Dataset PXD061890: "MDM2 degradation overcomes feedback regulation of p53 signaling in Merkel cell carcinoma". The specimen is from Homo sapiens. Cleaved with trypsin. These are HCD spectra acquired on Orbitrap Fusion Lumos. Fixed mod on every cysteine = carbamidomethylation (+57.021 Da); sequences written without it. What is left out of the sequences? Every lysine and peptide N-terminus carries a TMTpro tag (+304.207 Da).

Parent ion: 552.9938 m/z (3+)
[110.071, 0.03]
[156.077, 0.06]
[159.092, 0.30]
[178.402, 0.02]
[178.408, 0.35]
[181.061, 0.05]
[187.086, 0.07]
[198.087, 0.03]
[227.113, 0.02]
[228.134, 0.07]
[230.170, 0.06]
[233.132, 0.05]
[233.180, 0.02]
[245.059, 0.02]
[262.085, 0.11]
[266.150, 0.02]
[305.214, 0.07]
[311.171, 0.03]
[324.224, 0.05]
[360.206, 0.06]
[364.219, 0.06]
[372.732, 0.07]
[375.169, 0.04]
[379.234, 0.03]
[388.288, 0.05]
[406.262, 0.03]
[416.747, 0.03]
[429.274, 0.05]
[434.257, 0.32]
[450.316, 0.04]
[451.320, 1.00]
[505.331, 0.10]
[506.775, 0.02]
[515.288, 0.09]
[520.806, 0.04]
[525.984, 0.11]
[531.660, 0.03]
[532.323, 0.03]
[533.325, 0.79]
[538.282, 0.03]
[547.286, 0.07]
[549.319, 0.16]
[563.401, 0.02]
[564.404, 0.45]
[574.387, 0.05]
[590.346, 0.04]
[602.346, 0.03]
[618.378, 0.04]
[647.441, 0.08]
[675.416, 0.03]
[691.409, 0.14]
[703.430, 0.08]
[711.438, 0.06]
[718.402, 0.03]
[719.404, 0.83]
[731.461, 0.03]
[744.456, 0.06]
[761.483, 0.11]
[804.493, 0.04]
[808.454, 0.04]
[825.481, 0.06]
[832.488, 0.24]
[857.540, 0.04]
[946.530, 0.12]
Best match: EVWLNM[+15.9949]LK
P(correct): 0.99
Error: +1.8 ppm | Share of listed intensity explained: 68% | Backbone bonds with an ion: 7 of 7 | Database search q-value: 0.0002 | Organism: Homo sapiens | Observed mass: 1655.960 Da | Residues the ladder does not order: none
Interpreted peaks:
159.09 → imm. W
228.13 → internal-LN
262.09 → internal-NM[+15.9949]
305.21 → cleaved tag
375.17 → internal-LNM[+15.9949]
406.26 → a1
434.26 → b1
451.32 → y1
505.33 → a2
531.66 → p-64^3+
533.33 → b2
564.40 → y2
647.44 → y3-64
691.41 → a3
711.44 → y3
719.40 → b3
761.48 → y4-64
804.49 → a4
808.45 → y4-17
825.48 → y4
832.49 → b4
946.53 → b5